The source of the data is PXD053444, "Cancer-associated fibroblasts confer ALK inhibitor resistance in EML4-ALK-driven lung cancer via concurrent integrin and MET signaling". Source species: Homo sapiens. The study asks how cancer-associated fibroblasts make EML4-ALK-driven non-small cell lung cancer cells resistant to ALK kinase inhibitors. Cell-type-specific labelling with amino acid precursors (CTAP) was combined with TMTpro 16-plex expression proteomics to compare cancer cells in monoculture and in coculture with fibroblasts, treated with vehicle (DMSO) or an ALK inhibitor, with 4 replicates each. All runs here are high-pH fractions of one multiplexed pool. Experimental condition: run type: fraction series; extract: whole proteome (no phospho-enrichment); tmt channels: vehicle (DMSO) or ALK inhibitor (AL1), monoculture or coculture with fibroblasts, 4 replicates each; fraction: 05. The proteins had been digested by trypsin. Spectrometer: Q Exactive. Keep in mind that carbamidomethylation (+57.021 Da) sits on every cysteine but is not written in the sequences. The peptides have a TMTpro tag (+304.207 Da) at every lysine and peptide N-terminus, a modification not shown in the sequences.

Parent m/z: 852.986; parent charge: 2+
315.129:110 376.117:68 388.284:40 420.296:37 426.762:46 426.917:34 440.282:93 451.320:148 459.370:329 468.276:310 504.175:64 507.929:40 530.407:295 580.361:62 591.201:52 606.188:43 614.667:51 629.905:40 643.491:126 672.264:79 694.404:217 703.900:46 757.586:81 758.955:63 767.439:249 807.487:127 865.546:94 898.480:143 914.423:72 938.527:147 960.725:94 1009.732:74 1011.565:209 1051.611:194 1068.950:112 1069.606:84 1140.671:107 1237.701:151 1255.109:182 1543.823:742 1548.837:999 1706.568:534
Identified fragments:
468.276: b1
767.439: b3
694.404: y3
1011.565: b5
1051.611: y6
1237.701: y7
451.320: y1
938.527: y5
898.480: b4
807.487: y4
440.282: a1
580.361: y2
Best match: YWLMLNEK
Conf.: almost certain
Could also be: -
Mods: only the fixed ones | Elemental formula: C68[13C]14H127N13[15N]4O19S | Calculated monoisotopic mass: 1703.9566 Da | Share of listed intensity explained: 30% | Protein match: Prostaglandin E synthase 2 (PTGES2, Q9H7Z7) | Protein positions: 209-216 | Organism: Homo sapiens | Residues whose order the peaks leave open: none